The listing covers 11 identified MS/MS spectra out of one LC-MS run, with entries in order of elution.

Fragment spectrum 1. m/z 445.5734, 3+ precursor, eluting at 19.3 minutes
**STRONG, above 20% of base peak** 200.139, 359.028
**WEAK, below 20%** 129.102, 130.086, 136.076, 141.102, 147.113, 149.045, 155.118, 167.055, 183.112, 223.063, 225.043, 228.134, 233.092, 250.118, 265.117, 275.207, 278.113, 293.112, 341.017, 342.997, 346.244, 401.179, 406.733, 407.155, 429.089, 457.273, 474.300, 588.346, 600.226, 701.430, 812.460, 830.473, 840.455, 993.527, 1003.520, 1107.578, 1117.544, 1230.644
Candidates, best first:
1. NINYELNQAKK 0.99
Elemental formula: C58H95N17O19 | Bonds covered: 9 of 10 | Observed mass: 1333.698 Da | Stretches of unproven order: N1-I2
Peak identities: y1-H2O at 129.10; y1-NH3 at 130.09; immonium Y at 136.08; y1 at 147.11; a2 at 200.14; b2 at 228.13; y2 at 275.21; y3 at 346.24; y7-H2O++ at 406.73; int NYE at 407.16; y4-NH3 at 457.27; y4 at 474.30; y5 at 588.35; y6 at 701.43; y7-H2O at 812.46; y7 at 830.47; y8 at 993.53; y9 at 1107.58

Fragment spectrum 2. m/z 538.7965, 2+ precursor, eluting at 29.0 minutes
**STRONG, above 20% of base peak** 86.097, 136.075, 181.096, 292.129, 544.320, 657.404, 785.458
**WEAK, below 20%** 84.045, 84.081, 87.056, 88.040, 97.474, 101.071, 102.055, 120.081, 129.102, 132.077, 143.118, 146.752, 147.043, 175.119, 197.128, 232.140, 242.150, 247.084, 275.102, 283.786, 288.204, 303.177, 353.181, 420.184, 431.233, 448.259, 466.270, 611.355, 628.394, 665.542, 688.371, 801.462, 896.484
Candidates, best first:
1. YQQILQAGR 0.99
Elemental formula: C47H77N15O14 | Bonds covered: 7 of 8 | Observed mass: 1075.578 Da | Stretches of unproven order: Y1-Q2
Peak identities: immonium Q-NH3 at 84.05; immonium L/I at 86.10; immonium Q at 101.07; immonium Y at 136.08; y1 at 175.12; y2 at 232.14; int QI at 242.15; b2-NH3 at 275.10; b2 at 292.13; y3 at 303.18; b3 at 420.18; y4 at 431.23; y5 at 544.32; y6 at 657.40; y7 at 785.46; y8-NH3 at 896.48

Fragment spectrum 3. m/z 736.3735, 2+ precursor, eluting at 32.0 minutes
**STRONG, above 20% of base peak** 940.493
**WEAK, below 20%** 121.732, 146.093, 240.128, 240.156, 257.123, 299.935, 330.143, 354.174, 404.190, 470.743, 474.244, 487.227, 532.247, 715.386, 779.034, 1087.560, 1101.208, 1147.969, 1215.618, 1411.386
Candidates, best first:
1. AGQQFPQQLGQNR 0.90
Elemental formula: C62H98N22O20 | Bonds covered: 5 of 12 | Observed mass: 1470.732 Da | Stretches of unproven order: A1-Q3, P6-Q7, Q8-L9, G10-R13
Peak identities: b3 at 257.12; int PQQ at 354.17; int QQF at 404.19; y8++ at 470.74; y4 at 474.24; b5 at 532.25; y6 at 715.39; y8 at 940.49; y9 at 1087.56; y10 at 1215.62

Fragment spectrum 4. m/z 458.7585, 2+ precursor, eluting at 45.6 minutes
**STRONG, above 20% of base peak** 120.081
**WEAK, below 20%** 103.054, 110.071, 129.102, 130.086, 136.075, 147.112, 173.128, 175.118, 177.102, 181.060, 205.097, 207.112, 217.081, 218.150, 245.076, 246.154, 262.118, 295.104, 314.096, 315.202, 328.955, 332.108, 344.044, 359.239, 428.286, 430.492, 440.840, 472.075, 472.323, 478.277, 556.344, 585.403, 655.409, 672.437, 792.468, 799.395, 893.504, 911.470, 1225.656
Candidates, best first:
1. DESLILAR 0.90
Elemental formula: C39H69N11O14 | Bonds covered: 6 of 7 | Observed mass: 915.502 Da | Stretches of unproven order: D1-E2
Peak identities: y1 at 175.12; a2 at 217.08; b2 at 245.08; y2 at 246.15; b3-H2O at 314.10; b3 at 332.11; y3 at 359.24; y4 at 472.32; y5 at 585.40; y6-NH3 at 655.41; y6 at 672.44
Likely also present: FGGFATHVQLPAK, charge 3, m/z 458.25; its peaks: y1 at 147.11; b2 at 205.10; y2 at 218.15; b3 at 262.12; y3 at 315.20; y4 at 428.29; y5 at 556.34; y7 at 792.47; y12 at 1225.66

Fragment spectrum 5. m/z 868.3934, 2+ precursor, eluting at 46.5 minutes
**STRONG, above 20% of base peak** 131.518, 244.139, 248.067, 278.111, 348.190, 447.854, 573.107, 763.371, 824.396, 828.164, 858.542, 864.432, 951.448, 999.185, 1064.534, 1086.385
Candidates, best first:
1. SC[Carbamidomethyl]NFYLSTPNQNYK 0.90
Elemental formula: C76H110N20O25S | Bonds covered: 5 of 13 | Observed mass: 1734.772 Da | Stretches of unproven order: S1-C2, N3-Y5, P9-K14
Peak identities: b2 at 248.07; int NY at 278.11; y6 at 763.37; y7 at 864.43; y8 at 951.45; y9 at 1064.53

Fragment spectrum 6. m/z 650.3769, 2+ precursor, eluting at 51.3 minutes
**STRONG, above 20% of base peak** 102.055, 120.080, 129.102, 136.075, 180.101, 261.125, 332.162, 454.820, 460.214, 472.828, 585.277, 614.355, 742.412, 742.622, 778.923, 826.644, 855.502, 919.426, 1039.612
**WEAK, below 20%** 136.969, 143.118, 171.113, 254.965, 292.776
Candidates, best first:
1. IM[Oxidation]ALLQPGVSVR 0.90
Elemental formula: C57H102N16O16S | Bonds covered: 5 of 11 | Observed mass: 1298.739 Da | Stretches of unproven order: I1-M2, P7-R12
Peak identities: b2 at 261.13; b3 at 332.16; y6 at 614.36; y7 at 742.41; y8 at 855.50; y10 at 1039.61

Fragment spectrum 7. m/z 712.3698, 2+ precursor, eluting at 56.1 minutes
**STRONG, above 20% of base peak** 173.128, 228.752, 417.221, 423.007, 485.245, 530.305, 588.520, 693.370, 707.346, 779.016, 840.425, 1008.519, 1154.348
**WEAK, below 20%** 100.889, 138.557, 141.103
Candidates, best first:
1. SIGTGPAFYLGANR 0.90
Elemental formula: C64H98N18O19 | Bonds covered: 5 of 13 | Observed mass: 1422.725 Da | Stretches of unproven order: S1-G5, P6-A7, G11-R14
Peak identities: a2 at 173.13; y4 at 417.22; y5 at 530.31; y6 at 693.37; y7 at 840.43; y9 at 1008.52

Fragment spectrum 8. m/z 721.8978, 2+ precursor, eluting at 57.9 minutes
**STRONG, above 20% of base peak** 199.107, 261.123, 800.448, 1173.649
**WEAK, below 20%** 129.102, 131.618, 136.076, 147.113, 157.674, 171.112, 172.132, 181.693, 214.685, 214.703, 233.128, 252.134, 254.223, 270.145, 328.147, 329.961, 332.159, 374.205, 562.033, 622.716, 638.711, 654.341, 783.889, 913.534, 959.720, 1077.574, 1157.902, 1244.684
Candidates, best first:
1. TPAPYIPTELNVK 0.90
Elemental formula: C67H107N15O20 | Bonds covered: 5 of 12 | Observed mass: 1441.781 Da | Stretches of unproven order: T1-P2, P4-Y5, P7-V12
Peak identities: y1-H2O at 129.10; immonium Y at 136.08; y1 at 147.11; a2 at 171.11; b2 at 199.11; int PY-CO at 233.13; b3-H2O at 252.13; int PY at 261.12; b3 at 270.15; int PTE at 328.15; int APY at 332.16; int PYI at 374.21; int PTELNV at 654.34; y7 at 800.45; y8 at 913.53; y10 at 1173.65; y11 at 1244.68

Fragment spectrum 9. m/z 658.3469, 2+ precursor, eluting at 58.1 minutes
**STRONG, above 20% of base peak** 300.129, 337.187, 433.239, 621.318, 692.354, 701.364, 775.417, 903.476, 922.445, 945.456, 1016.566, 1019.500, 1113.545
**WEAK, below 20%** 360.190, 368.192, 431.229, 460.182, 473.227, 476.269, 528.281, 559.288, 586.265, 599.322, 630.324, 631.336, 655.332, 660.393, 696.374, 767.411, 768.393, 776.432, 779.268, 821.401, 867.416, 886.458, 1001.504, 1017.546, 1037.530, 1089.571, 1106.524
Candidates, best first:
1. GNQLQDAIESIK 0.90
Elemental formula: C55H94N16O21 | Bonds covered: 5 of 11 | Observed mass: 1314.679 Da | Stretches of unproven order: G1-Q3, A7-I8, E9-K12
Peak identities: b3 at 300.13; y4 at 476.27; y11-NH3++ at 621.32; y6 at 660.39; y7 at 775.42; y8-NH3 at 886.46; y8 at 903.48; y9 at 1016.57

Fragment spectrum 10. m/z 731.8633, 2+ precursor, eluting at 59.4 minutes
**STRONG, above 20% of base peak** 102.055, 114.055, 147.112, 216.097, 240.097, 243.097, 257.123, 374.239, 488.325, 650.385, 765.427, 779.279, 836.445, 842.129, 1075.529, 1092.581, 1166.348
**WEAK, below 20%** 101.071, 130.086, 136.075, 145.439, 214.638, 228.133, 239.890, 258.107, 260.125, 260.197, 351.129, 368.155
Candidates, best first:
1. [Acetyl]-AEQQQADYLNLK 0.99
Elemental formula: C63H99N17O23 | Bonds covered: 7 of 11 | Observed mass: 1461.712 Da | Stretches of unproven order: A6-D7, Y8-L9
Peak identities: immonium Q at 101.07; immonium E at 102.06; b1 at 114.06; y1-NH3 at 130.09; immonium Y at 136.08; y1 at 147.11; int LN at 228.13; int EQ-H2O at 240.10; b2 at 243.10; int QQ at 257.12; int EQ at 258.11; y2 at 260.20; y3 at 374.24; y5 at 650.39; y7 at 836.45; y9-NH3 at 1075.53

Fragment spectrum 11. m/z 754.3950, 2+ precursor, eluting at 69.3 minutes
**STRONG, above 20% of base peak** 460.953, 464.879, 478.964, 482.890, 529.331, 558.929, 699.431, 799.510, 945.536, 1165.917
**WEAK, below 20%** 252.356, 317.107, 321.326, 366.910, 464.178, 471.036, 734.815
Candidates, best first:
1. SGGDFVM[Oxidation]VGIPALTK 0.90
Elemental formula: C67H110N16O21S | Bonds covered: 5 of 14 | Observed mass: 1506.775 Da | Stretches of unproven order: S1-D4, M7-V8, G9-I10, P11-K15
Peak identities: b4 at 317.11; b5 at 464.18; y5 at 529.33; y7 at 699.43; y9 at 945.54

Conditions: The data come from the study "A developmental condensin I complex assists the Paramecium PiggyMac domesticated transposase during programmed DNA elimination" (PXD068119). The sample analysed here came from Paramecium tetraurelia. Proteolysis was carried out with trypsin. Mass spectrometer used: timsTOF Pro 2.